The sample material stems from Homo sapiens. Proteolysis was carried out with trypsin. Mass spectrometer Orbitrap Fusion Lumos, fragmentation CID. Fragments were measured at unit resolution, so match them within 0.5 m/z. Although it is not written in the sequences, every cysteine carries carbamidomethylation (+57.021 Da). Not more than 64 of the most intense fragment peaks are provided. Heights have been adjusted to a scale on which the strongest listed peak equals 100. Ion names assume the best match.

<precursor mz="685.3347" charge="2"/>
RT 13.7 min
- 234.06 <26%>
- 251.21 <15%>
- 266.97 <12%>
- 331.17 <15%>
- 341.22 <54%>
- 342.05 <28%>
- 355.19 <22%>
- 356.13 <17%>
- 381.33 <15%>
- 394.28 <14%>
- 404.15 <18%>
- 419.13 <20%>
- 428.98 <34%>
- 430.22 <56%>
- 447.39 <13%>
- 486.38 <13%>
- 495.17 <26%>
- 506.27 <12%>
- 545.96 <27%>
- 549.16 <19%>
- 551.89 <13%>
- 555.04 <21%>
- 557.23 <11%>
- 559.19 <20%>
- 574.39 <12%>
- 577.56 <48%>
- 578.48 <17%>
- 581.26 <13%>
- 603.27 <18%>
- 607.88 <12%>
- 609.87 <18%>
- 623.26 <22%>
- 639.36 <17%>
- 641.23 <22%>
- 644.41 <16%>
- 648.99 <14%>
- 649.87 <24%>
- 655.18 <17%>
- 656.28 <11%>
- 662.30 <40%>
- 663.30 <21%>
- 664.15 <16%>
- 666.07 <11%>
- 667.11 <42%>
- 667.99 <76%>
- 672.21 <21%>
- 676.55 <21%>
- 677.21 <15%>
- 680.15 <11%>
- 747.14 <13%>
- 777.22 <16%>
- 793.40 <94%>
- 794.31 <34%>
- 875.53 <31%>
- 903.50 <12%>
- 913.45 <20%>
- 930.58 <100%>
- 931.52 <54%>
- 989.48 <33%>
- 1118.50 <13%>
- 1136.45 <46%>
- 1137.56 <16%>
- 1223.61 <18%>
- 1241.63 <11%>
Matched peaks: 234.06 (y2) | 381.33 (y3) | 495.17 (y4) | 623.26 (y5) | 680.15 (y6) | 793.40 (y7) | 930.58 (y8) | 747.14 (b8) | 875.53 (b9) | 989.48 (b10) | 1136.45 (b11) | 1223.61 (b12) | 913.45 (y8-17) | 559.19 (b6-18) | 672.21 (b7-18) | 1118.50 (b11-18) | 676.55 (p-18^2) | 794.31 (y7+i) | 931.52 (y8+i) | 1137.56 (b11+i)
Best hit: GGTSHHLGQNFSK
Confidence in the match: 99%
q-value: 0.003
Termini: one end was not made by the enzyme
Order not fixed by the main ion series: G1-H5